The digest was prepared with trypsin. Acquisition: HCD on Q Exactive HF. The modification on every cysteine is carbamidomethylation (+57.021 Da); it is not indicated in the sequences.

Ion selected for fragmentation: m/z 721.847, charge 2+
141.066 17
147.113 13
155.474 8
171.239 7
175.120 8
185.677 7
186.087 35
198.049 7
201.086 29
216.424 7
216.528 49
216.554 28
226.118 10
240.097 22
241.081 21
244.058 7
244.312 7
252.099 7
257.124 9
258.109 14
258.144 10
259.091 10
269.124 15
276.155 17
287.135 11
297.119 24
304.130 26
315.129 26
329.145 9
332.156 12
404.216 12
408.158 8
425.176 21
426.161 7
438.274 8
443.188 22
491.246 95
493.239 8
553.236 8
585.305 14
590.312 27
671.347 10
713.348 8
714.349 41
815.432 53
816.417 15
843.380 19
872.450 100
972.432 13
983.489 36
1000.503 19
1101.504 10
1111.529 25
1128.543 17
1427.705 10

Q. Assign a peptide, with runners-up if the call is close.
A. {"GGAEQQGPQVSQEK": "almost certain"}

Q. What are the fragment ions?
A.
* 147.113 = y(1)
* 186.087 = b(3)
* 201.086 = int(AE)
* 226.118 = int(PQ)
* 240.097 = int(EQ-18)
* 257.124 = int(QQ)
* 258.109 = int(EQ)
* 258.144 = y(2)-18
* 276.155 = y(2)
* 287.135 = a(4)
* 297.119 = b(4)-18
* 315.129 = b(4)
* 329.145 = int(AEQ)
* 404.216 = y(3)
* 425.176 = b(5)-18
* 426.161 = b(5)-17
* 443.188 = b(5)
* 491.246 = y(4)
* 553.236 = b(6)-18
* 590.312 = y(5)
* 815.432 = y(7)
* 872.450 = y(8)
* 983.489 = y(9)-17
* 1000.503 = y(9)
* 1111.529 = y(10)-17

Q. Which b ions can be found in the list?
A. b3, b4 and b5.